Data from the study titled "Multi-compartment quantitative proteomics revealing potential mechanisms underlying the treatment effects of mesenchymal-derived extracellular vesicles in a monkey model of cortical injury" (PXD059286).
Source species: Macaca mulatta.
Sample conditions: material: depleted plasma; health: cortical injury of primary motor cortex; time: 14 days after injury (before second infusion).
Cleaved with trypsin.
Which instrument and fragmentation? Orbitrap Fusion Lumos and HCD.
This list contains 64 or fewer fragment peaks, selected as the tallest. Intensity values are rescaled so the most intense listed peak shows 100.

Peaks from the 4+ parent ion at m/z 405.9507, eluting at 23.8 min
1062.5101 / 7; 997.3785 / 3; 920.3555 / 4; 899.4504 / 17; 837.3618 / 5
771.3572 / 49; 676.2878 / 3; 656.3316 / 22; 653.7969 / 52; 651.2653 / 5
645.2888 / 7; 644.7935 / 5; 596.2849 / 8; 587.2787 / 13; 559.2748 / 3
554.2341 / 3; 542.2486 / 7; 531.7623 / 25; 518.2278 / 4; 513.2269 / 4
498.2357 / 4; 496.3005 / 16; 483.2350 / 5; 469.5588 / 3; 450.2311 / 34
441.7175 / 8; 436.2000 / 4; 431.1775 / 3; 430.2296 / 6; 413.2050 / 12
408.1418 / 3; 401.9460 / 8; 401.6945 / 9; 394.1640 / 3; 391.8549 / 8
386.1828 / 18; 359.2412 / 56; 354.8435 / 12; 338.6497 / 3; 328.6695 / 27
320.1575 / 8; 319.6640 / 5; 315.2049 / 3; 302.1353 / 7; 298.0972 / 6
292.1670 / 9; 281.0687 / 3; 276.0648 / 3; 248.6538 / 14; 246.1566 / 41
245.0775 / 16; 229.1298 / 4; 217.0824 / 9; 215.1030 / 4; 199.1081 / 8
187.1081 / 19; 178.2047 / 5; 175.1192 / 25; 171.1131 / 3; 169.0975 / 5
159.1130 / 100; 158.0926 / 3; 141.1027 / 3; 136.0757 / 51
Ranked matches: {"KSVDEYKDC[+57.0215]HLAR": "almost certain, 99%"}
Formula: C68H109N21O23S; Calculated monoisotopic mass: 1619.7726 Da; Backbone bonds with an ion: 11 of 12; Observed mass: 1619.774 Da
Fragment ions:
175.1192: y1
246.1566: y2
359.2412: y3
496.3005: y4
248.6538: y4++
656.3316: y5
328.6695: y5++
771.3572: y6
386.1828: y6++
899.4504: y7
450.2311: y7++
1062.5101: y8
531.7623: y8++
354.8435: y8+++
596.2849: y9++
653.7969: y10++
436.2000: y10+++
498.2357: y12+++
315.2049: b3
430.2296: b4
559.2748: b5
483.2350: b8++
158.0926: y1-NH3
229.1298: y2-NH3
320.1575: y5-NH3++
441.7175: y7-NH3++
587.2787: y9-H2O++
644.7935: y10-H2O++
645.2888: y10-NH3++
199.1081: b2-NH3
413.2050: b4-NH3
542.2486: b5-NH3
401.6945: prec-NH3++++
159.1130: internal SV-CO
169.0975: internal SV-H2O
187.1081: internal SV
215.1030: internal VD
217.0824: internal DE-CO
245.0775: internal DE
276.0648: internal DC[+57.0215]
292.1670: internal YK
298.0972: internal C[+57.0215]H
302.1353: internal SVD
408.1418: internal DEY
431.1775: internal SVDE
136.0757: Y immonium
401.9460: prec-NH3++++ M+1